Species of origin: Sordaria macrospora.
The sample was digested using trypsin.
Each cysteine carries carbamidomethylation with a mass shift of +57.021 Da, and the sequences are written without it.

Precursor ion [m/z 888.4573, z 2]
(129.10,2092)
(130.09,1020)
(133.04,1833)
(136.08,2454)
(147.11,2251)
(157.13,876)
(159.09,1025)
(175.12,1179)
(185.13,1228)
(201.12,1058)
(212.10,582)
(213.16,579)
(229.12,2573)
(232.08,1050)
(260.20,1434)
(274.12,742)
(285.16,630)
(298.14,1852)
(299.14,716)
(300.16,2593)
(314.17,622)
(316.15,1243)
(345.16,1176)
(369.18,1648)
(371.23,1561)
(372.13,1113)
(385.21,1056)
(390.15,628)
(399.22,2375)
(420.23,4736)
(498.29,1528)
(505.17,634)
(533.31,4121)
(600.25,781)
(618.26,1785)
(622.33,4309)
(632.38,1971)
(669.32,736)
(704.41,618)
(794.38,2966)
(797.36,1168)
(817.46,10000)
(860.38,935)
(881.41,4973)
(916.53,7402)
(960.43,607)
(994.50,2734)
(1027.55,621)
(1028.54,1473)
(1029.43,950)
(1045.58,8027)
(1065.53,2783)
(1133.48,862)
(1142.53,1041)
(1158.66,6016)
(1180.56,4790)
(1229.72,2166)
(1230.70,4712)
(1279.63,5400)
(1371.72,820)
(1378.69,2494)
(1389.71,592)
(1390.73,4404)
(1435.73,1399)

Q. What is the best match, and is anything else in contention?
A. LDSACALEVGQVLCIK (prob. 0.99)

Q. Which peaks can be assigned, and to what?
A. 147.11: y1 +K | 260.20: y2 +I | 420.23: y3 +C | 533.31: y4 +L | 632.38: y5 +V | 817.46: y7 +GQ | 916.53: y8 +V | 1045.58: y9 +E | 1158.66: y10 +L | 229.12: b2 +LD | 316.15: b3 +S | 618.26: b6 +ACA | 860.38: b8 +LE | 129.10: y1-H2O | 130.09: y1-NH3 | 1028.54: y9-NH3 | 1371.72: y12-H2O | 298.14: b3-H2O | 369.18: b4-H2O | 600.25: b6-H2O | 201.12: a2 | 157.13: int AL-CO | 185.13: int AL | 213.16: int VL | 232.08: int AC | 274.12: int LC | 285.16: int VGQ | 314.17: int ALE | 345.16: int CAL | 390.15: int SACA | 399.22: int LEVG | 133.04: C(cam) immonium

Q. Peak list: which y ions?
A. y1, y2, y3, y4, y5, y7, y8, y9 and y10.

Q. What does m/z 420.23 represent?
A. That's y3 at m/z 420.23, in other words the last 3 residues (CIK), charge 1+.

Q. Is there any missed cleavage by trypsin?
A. None were missed.

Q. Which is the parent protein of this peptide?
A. chitinase (SMACR_05265, A0A8S9A6J5), residues 391 to 406.